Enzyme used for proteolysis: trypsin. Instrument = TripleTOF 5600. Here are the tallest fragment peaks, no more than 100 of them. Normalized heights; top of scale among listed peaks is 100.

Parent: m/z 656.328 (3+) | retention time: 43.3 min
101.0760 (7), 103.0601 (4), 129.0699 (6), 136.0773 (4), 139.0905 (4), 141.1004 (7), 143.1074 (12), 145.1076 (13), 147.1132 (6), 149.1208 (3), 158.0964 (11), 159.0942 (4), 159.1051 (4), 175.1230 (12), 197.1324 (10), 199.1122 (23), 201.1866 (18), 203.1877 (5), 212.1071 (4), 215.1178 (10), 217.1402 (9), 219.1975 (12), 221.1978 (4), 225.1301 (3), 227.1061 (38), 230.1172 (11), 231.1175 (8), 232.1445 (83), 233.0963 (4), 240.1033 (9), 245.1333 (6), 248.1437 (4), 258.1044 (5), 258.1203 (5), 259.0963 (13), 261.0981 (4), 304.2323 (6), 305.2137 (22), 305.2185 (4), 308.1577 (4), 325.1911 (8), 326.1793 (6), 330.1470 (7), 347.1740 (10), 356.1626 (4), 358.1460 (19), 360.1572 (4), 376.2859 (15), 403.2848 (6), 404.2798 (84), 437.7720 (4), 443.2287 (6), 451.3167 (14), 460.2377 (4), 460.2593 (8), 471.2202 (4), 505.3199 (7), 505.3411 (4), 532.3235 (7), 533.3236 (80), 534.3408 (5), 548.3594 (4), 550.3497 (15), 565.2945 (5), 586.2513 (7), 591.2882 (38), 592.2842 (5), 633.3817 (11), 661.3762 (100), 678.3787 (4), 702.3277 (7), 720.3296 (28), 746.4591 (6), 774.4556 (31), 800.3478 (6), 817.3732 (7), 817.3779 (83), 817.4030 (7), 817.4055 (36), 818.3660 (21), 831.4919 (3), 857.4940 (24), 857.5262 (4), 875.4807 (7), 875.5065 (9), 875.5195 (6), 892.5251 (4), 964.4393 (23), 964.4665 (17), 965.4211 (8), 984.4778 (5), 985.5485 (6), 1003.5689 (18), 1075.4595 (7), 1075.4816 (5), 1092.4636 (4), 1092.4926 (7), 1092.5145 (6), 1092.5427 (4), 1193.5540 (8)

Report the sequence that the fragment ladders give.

The 3+ precursor at m/z 656.328 corresponds to a neutral mass of 1965.962 Da.

The y series is read from the C-terminus and starts from water plus a proton (19.018):
y2 232.1445: +213.1267 = possibly G + R, or N + V (order not shown)
y3 347.1740: +115.0295 = D
y4 460.2593: +113.0853 = L/I
y5 591.2882: +131.0289 = M
y6 720.3296: +129.0414 = E
y7 817.3779: +97.0483 = P
y9 1092.5145: +275.1366 = possibly F + Q (order not shown)
y10 1193.5540: +101.0395 = T
MH+ exceeds the last y ion by 773.42, corresponding to a gap, not read here

The b ladder begins at 1.007 (a proton) and is read from the N-terminus:
b1 404.2798: +403.2725 = V with the terminal +304.21
b2 533.3236: +129.0438 = E
b3 661.3762: +128.0526 = Q
b4 774.4556: +113.0794 = L/I
b5 875.5195: +101.0639 = T
b6 1003.5689: +128.0494 = Q

b 1003.5689 plus y 817.3779 differs from the neutral mass plus two protons by 147.03 = F

What the steps support is [iTRAQ8plex]-VEQLTQFPEMLD[gap 213.1267]; they leave the rest open. Read L as L or I.

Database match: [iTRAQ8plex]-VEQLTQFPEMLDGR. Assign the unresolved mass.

213.1267 = GR (calculated 213.123)
Its calculated mass is 1966.014 Da, and the precursor gives 1965.962.

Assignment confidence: confident
Labelled peaks:
- 661.3762: b3
- 404.2798: b1
- 817.3779: y7
- 232.1445: y2
- 533.3236: b2
- 591.2882: y5
- 774.4556: b4
- 720.3296: y6
- 857.4940: b5-H2O
- 305.2137: cleaved tag
- 1003.5689: b6
- 964.4665: y8
- 376.2859: a1
- 633.3817: a3
- 347.1740: y3
- 215.1178: y2-NH3
- 460.2593: y4
- 1193.5540: y10
- 330.1470: y3-NH3
- 702.3277: y6-H2O
- 586.2513: internal-PEMLD
- 505.3199: a2
- 443.2287: y4-NH3
- 875.5195: b5
- 985.5485: b6-H2O
- 800.3478: y7-NH3
- 1092.5145: y9
- 245.1333: internal-ML
- 1075.4816: y9-NH3
- 360.1572: internal-MLD